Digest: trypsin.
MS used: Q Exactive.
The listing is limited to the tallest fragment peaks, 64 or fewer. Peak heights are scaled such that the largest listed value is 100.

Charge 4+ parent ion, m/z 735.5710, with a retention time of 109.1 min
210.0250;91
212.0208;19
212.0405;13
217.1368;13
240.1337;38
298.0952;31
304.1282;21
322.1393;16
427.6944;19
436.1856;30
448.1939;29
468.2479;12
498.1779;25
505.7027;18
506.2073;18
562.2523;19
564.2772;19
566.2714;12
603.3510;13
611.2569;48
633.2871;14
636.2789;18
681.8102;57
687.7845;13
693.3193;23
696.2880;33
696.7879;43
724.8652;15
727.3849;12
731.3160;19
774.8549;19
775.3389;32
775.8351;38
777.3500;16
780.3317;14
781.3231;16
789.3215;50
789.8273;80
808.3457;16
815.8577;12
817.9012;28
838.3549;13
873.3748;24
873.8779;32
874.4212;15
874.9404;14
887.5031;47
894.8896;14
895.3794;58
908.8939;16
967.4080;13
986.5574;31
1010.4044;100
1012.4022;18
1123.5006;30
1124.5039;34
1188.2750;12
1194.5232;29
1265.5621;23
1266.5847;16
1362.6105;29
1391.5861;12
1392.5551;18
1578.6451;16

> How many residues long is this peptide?
The peptide has 24 residues.

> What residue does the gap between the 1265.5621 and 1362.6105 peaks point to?
Spacing 97.0484 -> proline (P), residue mass 97.0528.

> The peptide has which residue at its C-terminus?
Lysine (K)

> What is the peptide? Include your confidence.
1. HC(+57.02)EALKDFC(+57.02)TEWPAALDSDEKC(+57.02)EK | 0.99

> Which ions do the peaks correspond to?
240.1337  internal PAA
298.0952  b2
427.6944  b7++
436.1856  y3
448.1939  y7++
498.1779  b4
505.7027  y8++
506.2073  y8++ M+1
562.2523  y9++
564.2772  y4
611.2569  b5
633.2871  y11++
681.8102  y12++
687.7845  b11-NH3++
693.3193  y5
696.2880  b11++
696.7879  b11++ M+1
731.3160  precursor-NH3++++
774.8549  y13++
780.3317  b12-H2O++
789.3215  b12++
789.8273  b12++ M+1
808.3457  y6
873.3748  b14++
873.8779  b14++ M+1
895.3794  y7
908.8939  b15++
1010.4044  y8
1123.5006  y9
1124.5039  y9 M+1
1194.5232  y10
1265.5621  y11
1362.6105  y12
1391.5861  b11

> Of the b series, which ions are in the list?
b2, b4, b5, b7, b11, b12, b14 and b15.